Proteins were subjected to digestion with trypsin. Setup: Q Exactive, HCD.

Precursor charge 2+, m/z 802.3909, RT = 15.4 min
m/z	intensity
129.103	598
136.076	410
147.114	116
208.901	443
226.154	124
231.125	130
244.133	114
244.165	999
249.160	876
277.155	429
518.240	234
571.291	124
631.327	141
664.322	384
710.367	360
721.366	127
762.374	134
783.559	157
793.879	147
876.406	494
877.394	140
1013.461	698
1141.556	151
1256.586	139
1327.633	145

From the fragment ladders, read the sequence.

Precursor neutral mass is 1602.767 Da (m/z 802.3909, charge state 2+).

With water plus a proton (19.018) as the starting point, the y ladder from the C-terminus reads:
y1 147.114: +128.096 = K
y2 244.165: +97.051 = P
y? 518.240: +274.075 = a gap that may be C(+57.02) + N (this step gives no order)
y? 631.327: +113.087 = L/I
y? 762.374: +131.047 = M
y? 876.406: +114.032 = N
y? 1013.461: +137.055 = H
y? 1141.556: +128.095 = K
y? 1256.586: +115.030 = D
y? 1327.633: +71.047 = A
The last y ion falls 276.14 short of MH+, which corresponds to a gap that may be L/I + Y (this step gives no order)

From these steps alone: [276.14]ADKHNML[274.075]PK. I and L are not distinguished.

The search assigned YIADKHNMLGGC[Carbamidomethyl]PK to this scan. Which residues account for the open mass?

YI accounts for the 276.14 gap (calc. 276.147).
GGC[Carbamidomethyl] accounts for the 274.075 gap (calc. 274.074).
Total: 1602.765 Da calculated, 1602.767 Da from the precursor.

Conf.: 0.99
Fragment ions:
mz,ion
244.165,y2
249.160,a2
1013.461,y9
129.103,y1-H2O
876.406,y8
277.155,b2
136.076,immonium Y
664.322,y12^2
710.367,b6-H2O
518.240,y5
1141.556,y10
793.879,precursor-NH3^2
1327.633,y12
631.327,y6
1256.586,y11
762.374,y7
571.291,y10^2
226.154,y2-H2O
147.114,y1